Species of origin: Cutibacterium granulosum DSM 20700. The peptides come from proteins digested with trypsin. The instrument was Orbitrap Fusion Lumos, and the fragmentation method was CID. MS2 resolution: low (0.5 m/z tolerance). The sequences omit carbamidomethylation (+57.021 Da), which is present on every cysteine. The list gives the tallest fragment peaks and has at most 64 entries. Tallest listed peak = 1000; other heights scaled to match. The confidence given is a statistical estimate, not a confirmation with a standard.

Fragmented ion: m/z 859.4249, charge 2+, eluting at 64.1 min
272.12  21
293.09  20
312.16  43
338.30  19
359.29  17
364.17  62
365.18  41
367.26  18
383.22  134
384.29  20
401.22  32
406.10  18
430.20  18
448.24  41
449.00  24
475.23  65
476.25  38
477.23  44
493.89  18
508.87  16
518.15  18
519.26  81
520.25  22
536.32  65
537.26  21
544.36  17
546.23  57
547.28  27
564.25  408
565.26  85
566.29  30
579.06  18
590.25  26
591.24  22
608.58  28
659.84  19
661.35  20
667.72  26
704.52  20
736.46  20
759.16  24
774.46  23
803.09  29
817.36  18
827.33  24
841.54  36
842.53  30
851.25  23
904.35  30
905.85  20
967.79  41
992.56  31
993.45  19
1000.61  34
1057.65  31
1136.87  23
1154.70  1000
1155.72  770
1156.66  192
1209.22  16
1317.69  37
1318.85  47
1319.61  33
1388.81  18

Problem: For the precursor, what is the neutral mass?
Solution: Neutral mass: 1716.835 Da; formula: (m/z − 1.00728) × 2.

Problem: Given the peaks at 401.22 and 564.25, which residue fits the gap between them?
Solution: Observed 163.03, residue mass 163.06, matched to tyrosine (Y).

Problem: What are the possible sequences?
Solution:
- EAEAYPGPSLIIAYSH (confidence 0.99)

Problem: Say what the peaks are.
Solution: 1154.70: y11 | 1155.72: y11 isotope | 564.25: b5 | 383.22: b4-18 | 565.26: b5 isotope | 536.32: a5 | 546.23: b5-18 | 477.23: y4 | 312.16: b3-18 | 1317.69: y12 | 1000.61: y9 | 401.22: b4 | 1057.65: y10 | 590.25: y5 | 384.29: b4-18 isotope | 661.35: b6

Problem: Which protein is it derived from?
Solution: Pyruvate-flavodoxin oxidoreductase (L860_08700, A0A9X5R0A4), residues 1066 to 1081 (shared; other genes: 1).